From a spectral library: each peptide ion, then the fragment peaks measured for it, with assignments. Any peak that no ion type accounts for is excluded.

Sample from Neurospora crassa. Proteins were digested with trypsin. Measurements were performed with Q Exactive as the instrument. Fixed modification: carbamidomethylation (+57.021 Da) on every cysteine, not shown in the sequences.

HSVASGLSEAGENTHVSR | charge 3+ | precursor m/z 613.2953
102.056   28.6 <imm(E)>
110.072   100.0 <imm(H)>
175.119   50.0 <y1>
217.083   8.8 <SE internal>
225.098   23.7 <b2>
262.152   19.7 <y2>
361.221   7.5 <y3>
498.277   21.5 <y4>
539.252   8.4 <b6>
581.326   25.3 <y5-H2O>
652.337   16.7 <b7>
713.361   20.6 <y6>
721.365   14.7 <b8-H2O>
899.436   29.9 <y8>
970.472   25.5 <y9>
1186.540   14.1 <y11>
Estimated confidence: firm

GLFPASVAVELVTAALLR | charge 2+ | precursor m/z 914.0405
120.081   100.0 <imm(F)>
141.103   19.7 <PA-CO internal>
143.118   12.7 <a2>
169.098   28.9 <PA internal>
171.113   14.0 <b2>
175.120   17.3 <y1>
227.175   5.3 <LL internal>
229.118   5.5 <VE internal>
238.119   26.0 <PAS-H2O internal>
240.135   7.1 <ASV-H2O internal>
245.129   8.2 <FP internal>
256.130   33.6 <PAS internal>
258.145   5.9 <ASV internal>
316.167   7.9 <FPA internal>
318.182   7.2 <b3>
355.198   12.5 <PASV internal>
426.236   19.0 <PASVA internal>
472.324   7.8 <y4>
525.307   7.0 <PASVAV internal>
543.364   8.8 <y5>
644.411   23.5 <y6>
743.480   23.2 <y7>
856.565   30.3 <y8>
985.606   49.6 <y9>
1084.674   45.2 <y10>
1155.712   71.6 <y11>
1254.787   15.7 <y12>
1341.811   19.1 <y13>
1412.846   7.8 <y14>
1509.905   13.6 <y15>
1510.903   14.7 <y15 isotope>
Estimated confidence: firm

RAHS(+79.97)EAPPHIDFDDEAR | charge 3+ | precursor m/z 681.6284
110.072   94.9 <imm(H)>
112.087   16.4 <imm(R-NH3)>
120.081   100.0 <imm(F)>
158.092   16.3 <y1-NH3>
175.119   59.7 <y1>
207.125   16.9 <PH-CO internal>
235.120   17.9 <PH internal>
246.156   72.6 <y2>
317.658   28.3 <b6-H3PO4++>
366.183   73.3 <b7-H3PO4++>
375.199   33.5 <y3>
415.168   21.1 <b7++>
483.238   27.9 <b9-H3PO4++>
490.226   22.5 <y4>
563.269   34.1 <b5-H3PO4>
597.294   12.9 <b11-H3PO4++>
634.307   83.7 <b6-H3PO4>
648.970   15.4 <parent-H3PO4+++>
656.305   19.9 <y11++>
732.278   19.8 <b6>
752.322   38.0 <y6>
867.348   53.6 <y7>
980.433   43.8 <y8>
1117.486   14.8 <y9>
1214.548   14.8 <y10>
Estimated confidence: firm

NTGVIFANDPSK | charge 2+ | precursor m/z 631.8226
120.081   34.6 <imm(F)>
129.103   57.6 <y1-H2O>
130.087   21.1 <y1-NH3>
147.113   41.2 <y1>
188.103   25.7 <a2>
198.088   13.7 <b2-H2O>
199.072   11.9 <b2-NH3>
216.098   100.0 <b2>
234.146   12.8 <y2>
240.135   10.4 <TGV-H2O internal>
255.110   20.6 <b3-H2O>
258.145   14.3 <TGV internal>
273.120   38.8 <b3>
313.188   11.6 <y3-H2O>
331.198   93.7 <y3>
372.188   13.3 <b4>
446.226   9.6 <y4>
448.183   12.1 <FAND internal>
560.269   10.8 <y5>
778.375   39.1 <y7>
891.457   33.0 <y8>
1047.546   11.9 <y10>
Estimated confidence: firm

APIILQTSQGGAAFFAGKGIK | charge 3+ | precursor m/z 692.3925
101.072   13.9 <imm(Q)>
120.081   100.0 <imm(F)>
129.103   53.3 <y1-H2O>
130.087   9.1 <y1-NH3>
141.102   19.5 <a2>
143.118   32.9 <GI-CO internal>
147.113   12.3 <y1>
159.113   9.4 <y3++>
169.098   28.6 <b2>
171.113   14.2 <GI internal>
183.150   23.5 <PI-CO internal>
199.181   8.4 <II-CO internal>
211.145   16.4 <PI internal>
227.176   8.3 <II internal>
242.151   8.2 <LQ internal>
282.181   17.0 <b3>
317.218   7.8 <y3>
324.229   9.4 <PII internal>
395.266   10.8 <b4>
502.336   11.1 <y5>
573.375   12.4 <y6>
720.446   15.0 <y7>
867.513   8.5 <y8>
938.553   7.1 <y9>
1123.626   10.2 <y12>
Estimated confidence: firm